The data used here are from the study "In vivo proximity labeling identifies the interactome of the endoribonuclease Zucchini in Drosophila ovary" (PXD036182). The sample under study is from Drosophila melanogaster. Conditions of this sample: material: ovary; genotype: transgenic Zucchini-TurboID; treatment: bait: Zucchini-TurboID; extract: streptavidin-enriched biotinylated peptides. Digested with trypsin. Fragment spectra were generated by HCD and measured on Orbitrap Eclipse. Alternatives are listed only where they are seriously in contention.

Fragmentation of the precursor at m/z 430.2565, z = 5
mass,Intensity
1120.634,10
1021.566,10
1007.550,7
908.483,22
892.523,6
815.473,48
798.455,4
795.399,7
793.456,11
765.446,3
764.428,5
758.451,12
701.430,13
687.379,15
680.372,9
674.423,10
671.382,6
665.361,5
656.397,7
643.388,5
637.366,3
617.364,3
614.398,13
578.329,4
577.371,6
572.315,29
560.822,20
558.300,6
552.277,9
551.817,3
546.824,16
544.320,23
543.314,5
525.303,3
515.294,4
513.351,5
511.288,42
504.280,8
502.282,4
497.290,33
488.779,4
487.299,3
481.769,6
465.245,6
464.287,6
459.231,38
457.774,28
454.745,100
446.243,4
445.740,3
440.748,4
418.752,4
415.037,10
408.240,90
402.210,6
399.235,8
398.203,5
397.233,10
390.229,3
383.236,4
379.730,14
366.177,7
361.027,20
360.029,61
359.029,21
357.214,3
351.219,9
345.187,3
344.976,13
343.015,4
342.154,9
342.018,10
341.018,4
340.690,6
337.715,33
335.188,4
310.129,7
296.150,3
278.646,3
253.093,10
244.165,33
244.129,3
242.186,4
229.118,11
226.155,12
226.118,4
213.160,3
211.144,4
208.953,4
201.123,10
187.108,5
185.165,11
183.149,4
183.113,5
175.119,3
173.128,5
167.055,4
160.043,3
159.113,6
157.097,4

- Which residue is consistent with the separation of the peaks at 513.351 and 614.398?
  Difference 101.047, in line with threonine (T) (residue mass 101.048).

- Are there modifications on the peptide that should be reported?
  Negative.

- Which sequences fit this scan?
  LDKSVIHDIVLVGGSTRIPK
Certainty: 0.99

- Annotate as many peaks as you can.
    454.745 b8++
  408.240 y8++
  815.473 y8+
  511.288 b9++
  244.165 y2+
  457.774 y9++
  908.483 b8+
  560.822 b10++
  379.730 y7++
  614.398 y5+
  701.430 y6+
  758.451 y7+
  226.155 y2-H2O+
  793.456 b7+
  185.165 VI-CO internal
  229.118 b2+
  253.093 HD internal
  201.123 a2+
  397.233 b7++
  1021.566 b9+
  1120.634 b10+
  351.219 y6++
  399.235 y8-H2O++
  656.397 b6+
  366.177 IHD internal
  465.245 VIHD internal
  159.113 SV-CO internal
  402.210 GSTR internal
  187.108 SV internal
  543.314 b5+
  513.351 y4+
  502.282 b9-H2O++
  157.097 VG internal
  211.144 IP internal
  183.149 IP-CO internal
  446.243 b8-H2O++ isotope
  213.160 VI internal
  617.364 b11++
  244.129 DK internal
  525.303 b5-H2O+
  445.740 b8-H2O++
  551.817 b10-H2O++
  357.214 b3+
  345.187 STR internal

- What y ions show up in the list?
  y2, y4, y5, y6, y7, y8 and y9.